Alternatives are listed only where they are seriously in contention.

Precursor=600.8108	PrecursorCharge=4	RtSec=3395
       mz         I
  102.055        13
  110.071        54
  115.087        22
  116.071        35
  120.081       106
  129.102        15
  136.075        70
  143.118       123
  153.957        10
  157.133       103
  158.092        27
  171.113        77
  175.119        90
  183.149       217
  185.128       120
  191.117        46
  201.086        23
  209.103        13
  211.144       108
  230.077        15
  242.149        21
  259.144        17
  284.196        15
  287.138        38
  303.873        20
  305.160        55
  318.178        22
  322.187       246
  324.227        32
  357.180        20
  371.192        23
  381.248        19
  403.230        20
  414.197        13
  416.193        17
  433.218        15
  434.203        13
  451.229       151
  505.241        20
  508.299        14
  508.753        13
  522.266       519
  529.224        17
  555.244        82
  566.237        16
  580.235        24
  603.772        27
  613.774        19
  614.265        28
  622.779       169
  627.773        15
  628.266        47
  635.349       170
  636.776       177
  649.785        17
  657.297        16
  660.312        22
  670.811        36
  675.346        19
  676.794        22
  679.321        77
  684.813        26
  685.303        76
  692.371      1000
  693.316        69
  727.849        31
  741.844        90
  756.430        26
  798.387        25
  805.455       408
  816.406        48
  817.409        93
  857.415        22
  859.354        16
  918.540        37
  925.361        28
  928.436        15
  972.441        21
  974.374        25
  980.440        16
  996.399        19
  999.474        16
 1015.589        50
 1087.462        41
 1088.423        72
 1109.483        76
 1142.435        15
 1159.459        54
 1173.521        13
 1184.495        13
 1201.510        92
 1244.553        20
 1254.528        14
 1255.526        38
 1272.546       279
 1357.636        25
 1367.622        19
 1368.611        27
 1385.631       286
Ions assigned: y1 = 175.119, y2 = 322.187, y3 = 451.229, y4 = 522.266, y5 = 635.349, y5^2 = 318.178, y6 = 692.371, y7 = 805.455, y7^2 = 403.230, y8 = 918.540, y9 = 1015.589, y9^2 = 508.299, b2 = 185.128, b4 = 414.197, b5 = 529.224, b9 = 980.440, b10 = 1109.483, b10^2 = 555.244, b11 = 1272.546, b11^2 = 636.776, b12 = 1385.631, b12^2 = 693.316, b13^2 = 741.844, b14^2 = 798.387, y1-NH3 = 158.092, y2-NH3 = 305.160, y3-H2O = 433.218, y3-NH3 = 434.203, y4-NH3 = 505.241, y6-NH3 = 675.346, b11-H2O = 1254.528, b11-NH3 = 1255.526, b11-H2O^2 = 627.773, b11-NH3^2 = 628.266, b12-H2O = 1367.622, b12-NH3 = 1368.611, a2 = 157.133, a11 = 1244.553, a12 = 1357.636, internal LG-CO = 143.118, internal LG = 171.113, internal LP-CO = 183.149, internal AE = 201.086, internal LP = 211.144, internal ND = 230.077, internal GLA = 242.149, internal ILG = 284.196, internal LPI = 324.227, internal GLAE = 371.192, internal PILG = 381.248, immonium E = 102.055, immonium H = 110.071, immonium F = 120.081, immonium Y = 136.075
Likeliest peptide: IANDN[Deamidated]SLNHEYLPILGLAEFR (0.85) or IAN[Deamidated]DNSLNHEYLPILGLAEFR (0.10) or IANDNSLN[Deamidated]HEYLPILGLAEFR (0.05)
These differ only in where the modification sits.
Modifications: deamidation on N5; Chemical formula: C108H166N28O34; Cleavages seen: 15 of 20; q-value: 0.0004; From protein: Aspartate aminotransferase, cytoplasmic (GOT1, P17174); Observed mass: 2399.214 Da

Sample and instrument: organism=Homo sapiens. Cleavage enzyme: trypsin. Fragmentation by HCD; spectra measured on Q Exactive.